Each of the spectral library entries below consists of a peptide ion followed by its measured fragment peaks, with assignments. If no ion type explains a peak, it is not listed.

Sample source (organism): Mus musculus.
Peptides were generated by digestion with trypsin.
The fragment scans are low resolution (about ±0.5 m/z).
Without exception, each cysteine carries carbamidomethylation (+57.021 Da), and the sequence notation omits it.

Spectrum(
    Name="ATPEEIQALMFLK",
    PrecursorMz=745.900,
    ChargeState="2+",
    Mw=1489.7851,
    Mz=[660.0,737.0,651.4,407.3,963.6,1318.8,1344.8,953.5,935.5,510.3],
    ab=[100,13,5,4,3,3,3,2,2,2],
    label=["y11(2+)","precursor-18(2+)","y5","y3","y8","y11","b12","b9","b9-18","b5-18"]
)
Match confidence: 0.99